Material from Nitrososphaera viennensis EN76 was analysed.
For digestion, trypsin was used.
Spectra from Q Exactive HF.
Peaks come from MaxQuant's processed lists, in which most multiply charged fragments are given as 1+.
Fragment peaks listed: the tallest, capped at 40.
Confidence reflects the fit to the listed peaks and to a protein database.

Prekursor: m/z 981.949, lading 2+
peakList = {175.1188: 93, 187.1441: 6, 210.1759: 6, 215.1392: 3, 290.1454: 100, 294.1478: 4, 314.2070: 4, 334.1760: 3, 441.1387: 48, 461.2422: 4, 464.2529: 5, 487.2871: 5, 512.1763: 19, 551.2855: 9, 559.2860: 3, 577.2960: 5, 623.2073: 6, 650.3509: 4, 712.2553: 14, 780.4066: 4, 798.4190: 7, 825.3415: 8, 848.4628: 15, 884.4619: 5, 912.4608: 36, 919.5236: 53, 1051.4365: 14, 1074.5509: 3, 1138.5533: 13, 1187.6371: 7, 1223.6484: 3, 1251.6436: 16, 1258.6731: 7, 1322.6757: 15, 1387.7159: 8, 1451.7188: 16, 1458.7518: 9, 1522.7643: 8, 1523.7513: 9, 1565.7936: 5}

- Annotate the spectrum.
  175.1188  y1
187.1441  a2
215.1392  b2
290.1454  y2
314.2070  b3
441.1387  y3
461.2422  b4
512.1763  y4
623.2073  y5-H2O
712.2553  y6
780.4066  b7-H2O
798.4190  b7
825.3415  y7
848.4628  b8-CH4SO
884.4619  a8
912.4608  b8
1051.4365  y9
1074.5509  b10-CH4SO
1138.5533  b10
1187.6371  b11-CH4SO
1223.6484  a11
1251.6436  b11
1258.6731  b12-CH4SO
1322.6757  b12
1387.7159  b13-CH4SO
1451.7188  b13
1458.7518  b14-CH4SO
1522.7643  b14

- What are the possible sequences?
  TIVM(ox)VTHNPELAEAC(triox)DR, probability 0.90

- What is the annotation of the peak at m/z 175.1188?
  m/z 175.1188 is identified as y1, representing the last residue (R), charge 1+.